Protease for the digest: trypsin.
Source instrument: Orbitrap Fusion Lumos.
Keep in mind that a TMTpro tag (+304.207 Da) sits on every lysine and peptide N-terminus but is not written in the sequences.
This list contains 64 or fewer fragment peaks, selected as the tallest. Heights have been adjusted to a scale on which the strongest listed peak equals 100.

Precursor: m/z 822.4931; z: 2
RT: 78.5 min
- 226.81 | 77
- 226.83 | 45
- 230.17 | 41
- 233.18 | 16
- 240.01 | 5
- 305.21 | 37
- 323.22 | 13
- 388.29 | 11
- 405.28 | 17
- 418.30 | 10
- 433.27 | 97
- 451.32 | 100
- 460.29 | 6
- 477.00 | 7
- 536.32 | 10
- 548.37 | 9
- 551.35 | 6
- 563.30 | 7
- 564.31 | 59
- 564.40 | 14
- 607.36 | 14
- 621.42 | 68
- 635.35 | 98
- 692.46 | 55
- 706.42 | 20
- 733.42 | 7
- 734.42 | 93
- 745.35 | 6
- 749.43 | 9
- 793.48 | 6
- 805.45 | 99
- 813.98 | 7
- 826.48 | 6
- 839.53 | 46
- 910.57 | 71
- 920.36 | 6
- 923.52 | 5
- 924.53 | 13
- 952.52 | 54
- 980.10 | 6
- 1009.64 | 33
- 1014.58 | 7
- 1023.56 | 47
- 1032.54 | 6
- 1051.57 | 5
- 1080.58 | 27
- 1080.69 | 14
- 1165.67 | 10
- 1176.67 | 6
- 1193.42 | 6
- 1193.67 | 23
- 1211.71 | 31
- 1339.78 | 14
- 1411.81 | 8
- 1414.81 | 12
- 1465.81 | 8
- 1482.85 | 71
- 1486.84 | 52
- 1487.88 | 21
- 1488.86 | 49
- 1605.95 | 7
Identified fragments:
451.32  y1
564.40  y2
621.42  y3
692.46  y4
839.53  y5
910.57  y6
1009.64  y7
1211.71  y9
433.27  b1
564.31  b2
635.35  b3
734.42  b4
805.45  b5
952.52  b6
1023.56  b7
1080.58  b8
1193.67  b9
405.28  a1
536.32  a2
607.36  a3
706.42  a4
924.53  a6
1165.67  a9
813.98  parent-NH3^2+
305.21  cleaved tag
Peptide matches:
1) QMAVAFAGLK (99%)
Mods: only the fixed ones
Calculated monoisotopic mass: 1642.9726 Da
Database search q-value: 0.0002
Order taken from the database: none